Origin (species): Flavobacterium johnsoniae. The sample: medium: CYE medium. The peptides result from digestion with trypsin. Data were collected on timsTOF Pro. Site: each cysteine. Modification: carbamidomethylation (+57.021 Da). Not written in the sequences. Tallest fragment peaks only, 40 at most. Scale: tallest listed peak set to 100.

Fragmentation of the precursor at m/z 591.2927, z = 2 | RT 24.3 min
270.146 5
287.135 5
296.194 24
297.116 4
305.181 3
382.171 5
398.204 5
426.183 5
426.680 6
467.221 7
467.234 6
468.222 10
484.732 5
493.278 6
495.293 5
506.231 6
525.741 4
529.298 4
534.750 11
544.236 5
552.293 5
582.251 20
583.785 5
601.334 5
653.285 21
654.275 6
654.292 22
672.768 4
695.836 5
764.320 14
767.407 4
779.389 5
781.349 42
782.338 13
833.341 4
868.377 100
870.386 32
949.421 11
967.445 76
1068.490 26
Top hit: ITVSQADYER
Match confidence: very strong, 99%
Alternatives: none in contention
PTMs: none
Formula: C50H80N14O19
Explained intensity: 68%
Neutral mass: 1180.571 Da
Residues the ladder does not order: Y8-R10
Fragment annotation: 467.221 (y(3)), 582.251 (y(4)), 653.285 (y(5)), 781.349 (y(6)), 868.377 (y(7)), 967.445 (y(8)), 1068.490 (y(9)), 534.750 (y(9)²⁺), 529.298 (b(5)), 287.135 (y(2)-NH3), 764.320 (y(6)-NH3), 382.171 (y(6)-H2O²⁺), 426.183 (y(7)-NH3²⁺), 949.421 (y(8)-H2O), 525.741 (y(9)-H2O²⁺), 296.194 (b(3)-H2O)